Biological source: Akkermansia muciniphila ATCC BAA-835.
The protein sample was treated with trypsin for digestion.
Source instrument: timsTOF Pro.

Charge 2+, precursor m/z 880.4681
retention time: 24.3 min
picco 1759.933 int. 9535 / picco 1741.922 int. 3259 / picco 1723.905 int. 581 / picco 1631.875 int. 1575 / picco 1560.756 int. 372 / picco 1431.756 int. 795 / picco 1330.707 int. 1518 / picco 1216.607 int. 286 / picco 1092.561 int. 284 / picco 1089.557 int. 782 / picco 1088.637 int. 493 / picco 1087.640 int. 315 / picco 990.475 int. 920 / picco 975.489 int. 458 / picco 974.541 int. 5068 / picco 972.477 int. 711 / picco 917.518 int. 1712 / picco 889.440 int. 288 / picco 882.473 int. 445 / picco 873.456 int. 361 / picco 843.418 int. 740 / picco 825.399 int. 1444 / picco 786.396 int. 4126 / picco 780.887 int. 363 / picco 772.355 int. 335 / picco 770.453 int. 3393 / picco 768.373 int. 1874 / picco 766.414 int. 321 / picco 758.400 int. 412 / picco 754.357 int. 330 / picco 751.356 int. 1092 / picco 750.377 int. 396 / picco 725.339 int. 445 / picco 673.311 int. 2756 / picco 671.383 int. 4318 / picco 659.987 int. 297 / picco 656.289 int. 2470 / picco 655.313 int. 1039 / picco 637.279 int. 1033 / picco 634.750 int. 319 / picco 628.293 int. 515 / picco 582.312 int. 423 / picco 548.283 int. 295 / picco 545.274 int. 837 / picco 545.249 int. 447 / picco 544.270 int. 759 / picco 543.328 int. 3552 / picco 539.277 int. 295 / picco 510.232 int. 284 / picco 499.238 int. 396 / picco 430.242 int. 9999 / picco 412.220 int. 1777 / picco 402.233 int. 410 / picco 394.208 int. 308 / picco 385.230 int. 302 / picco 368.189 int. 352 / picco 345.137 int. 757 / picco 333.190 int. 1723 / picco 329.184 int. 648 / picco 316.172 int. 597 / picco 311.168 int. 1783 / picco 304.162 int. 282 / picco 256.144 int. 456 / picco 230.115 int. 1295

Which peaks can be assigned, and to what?
y2 (333.19); y3 (430.24); y4 (543.33); y5 (671.38); y6 (770.45); y7 (917.52); y8 (974.54); y12 (1431.76); y14 (1631.88); b3 (230.12); b4 (329.18); b6 (544.27); b7 (673.31); b8 (786.40); b9 (843.42); b10 (990.48); b11 (1089.56); b13 (1330.71); b4-H2O (311.17); b5-H2O (412.22); b7-NH3 (656.29); b9-H2O (825.40); b10-H2O (972.48); a8 (758.40); precursor (1759.93); int. GFV (304.16); int. TNE (345.14)

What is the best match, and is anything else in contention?
GATVTNELGFVQLPWK (confidence 0.99)

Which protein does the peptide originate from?
Phenylalanine--tRNA ligase beta subunit (pheT, B2UP38), residues 428 to 443.

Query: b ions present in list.
b3, b4, b6, b7, b8, b9, b10, b11 and b13.

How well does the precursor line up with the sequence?
The computed m/z is 880.4725; the error is therefore -5.0 ppm.